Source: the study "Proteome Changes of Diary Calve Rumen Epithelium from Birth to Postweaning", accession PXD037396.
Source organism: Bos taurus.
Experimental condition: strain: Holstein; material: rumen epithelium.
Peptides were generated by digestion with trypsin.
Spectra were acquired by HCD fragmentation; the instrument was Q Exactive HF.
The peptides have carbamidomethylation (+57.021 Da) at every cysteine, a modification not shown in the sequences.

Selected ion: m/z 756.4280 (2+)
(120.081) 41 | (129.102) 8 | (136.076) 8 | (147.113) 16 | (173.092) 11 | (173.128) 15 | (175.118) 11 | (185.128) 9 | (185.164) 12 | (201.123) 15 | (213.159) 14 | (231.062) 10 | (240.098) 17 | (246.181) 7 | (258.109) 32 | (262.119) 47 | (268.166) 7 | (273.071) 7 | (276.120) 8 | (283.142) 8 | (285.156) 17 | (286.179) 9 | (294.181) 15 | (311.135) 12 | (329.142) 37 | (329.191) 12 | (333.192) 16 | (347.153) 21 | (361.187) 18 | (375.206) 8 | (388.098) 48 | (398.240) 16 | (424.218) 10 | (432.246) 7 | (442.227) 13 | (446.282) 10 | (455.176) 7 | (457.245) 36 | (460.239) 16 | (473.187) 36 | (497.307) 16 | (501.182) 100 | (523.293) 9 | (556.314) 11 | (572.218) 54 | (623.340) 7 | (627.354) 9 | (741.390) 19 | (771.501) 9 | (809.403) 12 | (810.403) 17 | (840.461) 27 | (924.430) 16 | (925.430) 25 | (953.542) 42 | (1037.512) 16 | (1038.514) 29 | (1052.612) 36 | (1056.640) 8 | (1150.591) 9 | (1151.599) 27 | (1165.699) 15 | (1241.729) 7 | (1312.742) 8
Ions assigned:
147.113  y1
294.181  y2
457.245  y3
556.314  y4
627.354  y5
741.390  y6
840.461  y7
953.542  y8
1052.612  y9
1165.699  y10
276.120  b3
347.153  b4
460.239  b5
129.102  y1-H2O
258.109  b3-H2O
329.142  b4-H2O
442.227  b5-H2O
432.246  a5
285.156  int VNA
398.240  int LVNA
120.081  imm(F)
136.076  imm(Y)
First choice: SSTALVLVNAVYFK (prob. 99%)
Modifications: none
Elemental formula: C71H114N16O20
Calculated mass: 1510.8395 Da
Precursor error: +1.3 ppm
Intensity explained: 38%
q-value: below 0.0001
Protein: Serpin family B member 4 (LOC107131803, G3X8C3)
Residues: 170-183
Protein's organism: Bos taurus
Measured neutral mass: 1510.841 Da
Likely co-fragmented peptide: GGFVLLDGETFEVK (2+, m/z 755.89): y2 246.181, b3 262.119, b4 361.187, y5 623.340, y7 809.403, y8 924.430, y9 1037.512, y10 1150.591